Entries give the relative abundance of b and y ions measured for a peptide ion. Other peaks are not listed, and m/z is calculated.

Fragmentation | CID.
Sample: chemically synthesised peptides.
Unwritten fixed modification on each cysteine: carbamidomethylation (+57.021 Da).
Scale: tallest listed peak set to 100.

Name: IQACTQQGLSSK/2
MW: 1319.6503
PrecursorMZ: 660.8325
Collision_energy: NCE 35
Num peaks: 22
234.145 3 y2
242.150 20 b2
313.187 9 b3
321.177 14 y3
434.261 3 y4
473.218 6 b4
491.282 13 y5
504.743 2 y9^2
540.261 7 y10^2
574.265 5 b5
604.290 12 y11^2
619.341 13 y6
702.324 4 b6
747.400 8 y7
830.383 6 b7
848.447 17 y8
887.404 3 b8
1000.488 12 b9
1008.478 27 y9
1079.515 100 y10
1087.520 4 b10
1174.552 4 b11

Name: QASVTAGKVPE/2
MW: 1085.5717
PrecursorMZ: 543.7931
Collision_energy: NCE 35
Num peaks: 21
200.103 3 b2
245.113 88 y2
287.135 2 b3
344.182 9 y3
351.195 4 y7^2
386.203 5 b4
400.729 1 y8^2
421.740 1 b9^2
444.245 6 y9^2
470.267 13 b10^2
472.277 5 y4
479.764 1 y10^2
487.251 3 b5
529.298 16 y5
558.288 3 b6
600.335 11 y6
701.383 23 y7
743.405 8 b8
800.451 4 y8
842.473 100 b9
887.483 10 y9

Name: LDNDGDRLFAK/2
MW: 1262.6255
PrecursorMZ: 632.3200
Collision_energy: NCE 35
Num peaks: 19
218.150 4 y2
229.118 2 b2
343.161 2 b3
365.218 5 y3
403.730 17 y7^2
458.188 12 b4
461.243 1 y8^2
478.302 3 y4
515.210 2 b5
518.265 100 y9^2
559.267 2 b10^2
575.778 15 y10^2
786.338 4 b7
806.452 26 y7
899.422 6 b8
921.479 3 y8
1035.522 4 y9
1046.490 14 b9
1117.527 18 b10

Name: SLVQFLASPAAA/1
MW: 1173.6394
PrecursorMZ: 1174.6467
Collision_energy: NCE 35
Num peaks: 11
416.214 2 y5
600.335 3 y7
688.403 8 b6
747.404 12 y8
759.440 21 b7
846.472 27 b8
875.462 3 y9
943.525 2 b9
1014.562 24 b10
1085.599 100 b11
1087.615 1 y11

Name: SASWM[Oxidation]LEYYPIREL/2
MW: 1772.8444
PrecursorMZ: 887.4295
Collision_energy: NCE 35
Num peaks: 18
417.246 11 y3
530.330 2 y4
579.223 2 b5
627.382 100 y5
692.307 3 b6
757.361 5 b12^2
764.879 11 y11^2
790.446 42 y6
808.395 10 y12^2
821.350 15 b7
953.509 23 y7
984.413 12 b8
1082.552 14 y8
1147.476 32 b9
1195.636 12 y9
1342.671 6 y10
1357.613 9 b11
1513.714 3 b12

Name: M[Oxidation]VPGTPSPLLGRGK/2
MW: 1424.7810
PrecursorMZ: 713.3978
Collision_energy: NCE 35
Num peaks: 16
247.111 3 b2
417.257 4 y4
462.785 2 y9^2
502.233 4 b5
513.309 2 y10^2
530.341 5 y5
590.346 100 y12^2
599.286 2 b6
639.880 2 y13^2
686.318 3 b7
740.478 3 y7
924.562 21 y9
1009.539 2 b10
1025.610 2 y10
1082.632 1 y11
1179.684 20 y12

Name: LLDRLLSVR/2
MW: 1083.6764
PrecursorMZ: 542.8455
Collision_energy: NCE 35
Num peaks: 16
175.119 16 y1
227.175 5 b2
274.187 2 y2
342.202 2 b3
361.219 12 y3
362.739 2 b6^2
372.248 100 y6^2
429.761 8 y7^2
474.303 15 y4
486.303 4 y8^2
498.303 10 b4
587.388 25 y5
611.388 5 b5
724.472 19 b6
811.504 14 b7
910.572 30 b8

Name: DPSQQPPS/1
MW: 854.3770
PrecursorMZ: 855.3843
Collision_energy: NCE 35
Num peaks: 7
300.155 17 y3
428.214 12 y4
556.273 100 y5
643.305 2 y6
653.289 8 b6
740.357 2 y7
750.342 2 b7